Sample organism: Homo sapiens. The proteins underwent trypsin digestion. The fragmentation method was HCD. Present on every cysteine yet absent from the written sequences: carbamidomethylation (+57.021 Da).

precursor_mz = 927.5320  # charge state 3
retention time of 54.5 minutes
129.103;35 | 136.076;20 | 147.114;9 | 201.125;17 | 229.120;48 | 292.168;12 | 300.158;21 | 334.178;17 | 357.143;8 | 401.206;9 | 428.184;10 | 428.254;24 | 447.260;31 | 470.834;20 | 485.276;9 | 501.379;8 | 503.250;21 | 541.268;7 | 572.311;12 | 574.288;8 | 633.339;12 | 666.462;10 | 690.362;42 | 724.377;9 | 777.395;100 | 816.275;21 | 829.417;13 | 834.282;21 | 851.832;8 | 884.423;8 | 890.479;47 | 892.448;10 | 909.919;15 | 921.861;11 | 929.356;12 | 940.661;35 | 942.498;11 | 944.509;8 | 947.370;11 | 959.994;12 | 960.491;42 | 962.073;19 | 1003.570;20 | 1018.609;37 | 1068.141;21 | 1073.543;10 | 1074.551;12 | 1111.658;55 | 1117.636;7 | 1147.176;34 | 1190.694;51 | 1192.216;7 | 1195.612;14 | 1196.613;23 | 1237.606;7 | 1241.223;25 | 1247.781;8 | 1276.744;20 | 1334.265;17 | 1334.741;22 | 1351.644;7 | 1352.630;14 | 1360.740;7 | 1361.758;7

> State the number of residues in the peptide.
The peptide has 26 residues.

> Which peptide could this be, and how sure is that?
1. IDATSASVLASRFDVSGYPTIKILKK 0.99

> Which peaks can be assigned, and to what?
1111.658,y20++
1190.694,y22++
229.120,b2
960.491,b19-H2O++
1018.609,y18++
129.103,y1-H2O
940.661,y8
1147.176,y21++
1241.223,y23++
1068.141,y19++
300.158,b3
136.076,imm. Y
1276.744,y24++
470.834,y8++
962.073,y17++
201.125,a2
921.861,prec-NH3+++
666.462,internal PTIKIL
147.114,y1
401.206,b4
501.379,y4
1247.781,y11
541.268,b6-H2O